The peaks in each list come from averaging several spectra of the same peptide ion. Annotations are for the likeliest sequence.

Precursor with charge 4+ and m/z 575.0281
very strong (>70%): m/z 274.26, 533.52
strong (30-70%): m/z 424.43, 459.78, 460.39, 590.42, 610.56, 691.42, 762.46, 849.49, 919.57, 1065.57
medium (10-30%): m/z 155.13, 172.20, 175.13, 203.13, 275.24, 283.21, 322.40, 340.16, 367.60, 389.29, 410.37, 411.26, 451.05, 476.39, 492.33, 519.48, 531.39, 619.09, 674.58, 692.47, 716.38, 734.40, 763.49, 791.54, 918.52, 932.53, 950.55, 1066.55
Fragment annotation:
* 175.13 = y1 +R
* 274.26 = y2 +V
* 389.29 = y3 +D
* 476.39 = y4 +S
* 590.42 = y5 +N
* 691.42 = y6 +T
* 762.46 = y7 +A
* 849.49 = y8 +S
* 950.55 = y9 +T
* 734.40 = b7
* 424.43 = b8^2+ +L
* 918.52 = b9 +A
* 459.78 = b9^2+
* 1065.57 = b10 +F
* 533.52 = b10^2+
* 610.56 = b12^2+ +PG
* 674.58 = b13^2+ +Q
* 932.53 = y9-H2O
* 492.33 = b5-H2O
* 692.47 = y6 13C
* 763.49 = y7 13C
* 1066.55 = b10 13C
Peptide candidates:
1. PSSHTSHLAFPGQTSATNSDVR	very strong, 99%
Modified residues: none
Molecular formula: C96H149N31O35
Matched intensity: 64%
Cleavages seen: 14 of 21
Order taken from the database: P1-H7, P11-G12

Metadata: The material is from Zea mays. The experiment used HCD for fragmentation. Fragment m/z values are accurate only to about 0.5.